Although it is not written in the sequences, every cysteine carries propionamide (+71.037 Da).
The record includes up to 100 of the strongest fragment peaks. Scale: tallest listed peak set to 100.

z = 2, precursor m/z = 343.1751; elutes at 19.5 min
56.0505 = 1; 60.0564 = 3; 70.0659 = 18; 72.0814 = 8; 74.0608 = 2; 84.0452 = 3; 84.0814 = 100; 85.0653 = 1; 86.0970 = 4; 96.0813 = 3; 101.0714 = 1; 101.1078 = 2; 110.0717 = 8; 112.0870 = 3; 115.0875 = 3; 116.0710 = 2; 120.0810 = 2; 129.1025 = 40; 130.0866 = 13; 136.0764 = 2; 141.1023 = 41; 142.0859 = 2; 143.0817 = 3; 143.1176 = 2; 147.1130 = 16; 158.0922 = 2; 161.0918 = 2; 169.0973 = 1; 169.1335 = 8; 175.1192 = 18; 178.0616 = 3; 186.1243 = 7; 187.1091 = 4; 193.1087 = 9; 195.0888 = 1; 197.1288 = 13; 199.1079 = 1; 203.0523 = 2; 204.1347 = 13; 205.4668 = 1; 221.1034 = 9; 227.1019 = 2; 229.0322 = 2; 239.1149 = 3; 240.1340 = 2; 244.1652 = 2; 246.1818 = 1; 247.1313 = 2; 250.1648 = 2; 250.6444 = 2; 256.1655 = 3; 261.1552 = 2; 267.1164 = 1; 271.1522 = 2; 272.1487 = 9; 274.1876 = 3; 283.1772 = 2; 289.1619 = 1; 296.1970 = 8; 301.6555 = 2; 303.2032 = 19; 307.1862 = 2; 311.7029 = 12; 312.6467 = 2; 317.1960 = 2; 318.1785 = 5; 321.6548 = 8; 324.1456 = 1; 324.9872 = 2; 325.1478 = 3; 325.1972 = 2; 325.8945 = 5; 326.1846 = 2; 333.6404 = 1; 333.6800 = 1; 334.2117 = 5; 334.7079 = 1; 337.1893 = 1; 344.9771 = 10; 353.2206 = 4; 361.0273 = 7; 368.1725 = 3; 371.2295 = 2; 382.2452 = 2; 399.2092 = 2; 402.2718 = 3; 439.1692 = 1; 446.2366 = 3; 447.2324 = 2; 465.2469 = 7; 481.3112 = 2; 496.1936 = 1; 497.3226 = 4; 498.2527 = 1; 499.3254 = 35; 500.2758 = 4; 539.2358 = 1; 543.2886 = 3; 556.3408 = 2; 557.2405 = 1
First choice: T(-h2o)HFGGGK - 90%
Mods: dehydration on T1
Molecular formula: C31H44N10O8
Error: +1.9 ppm
Precursor neutral mass: 684.336 Da
Annotated peaks: imm. K-NH3 = 84.0814 | y1-H2O = 129.1025 | y1 = 147.1130 | y1-NH3 = 130.0866 | y2 = 204.1347 | a2 = 193.1087 | b2 = 221.1034 | imm. H = 110.0717 | y5 = 465.2469 | y2-H2O = 186.1243 | y4 = 318.1785 | y2-NH3 = 187.1091 | b3 = 368.1725 | imm. F = 120.0810 | y6²⁺ = 301.6555 | y3 = 261.1552 | imm. K = 101.1078 | b6 = 539.2358 | a1 = 56.0505

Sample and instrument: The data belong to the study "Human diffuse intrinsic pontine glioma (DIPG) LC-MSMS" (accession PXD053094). The origin of the sample is Homo sapiens. Conditions of this sample: material: anti-Flag immunoprecipitate from whole-cell lysate; extract: Flag affinity pull-down, SDS-PAGE gel bands. The sample was digested using trypsin. Mass spectrometer: Q Exactive HF. Fragmentation method: HCD.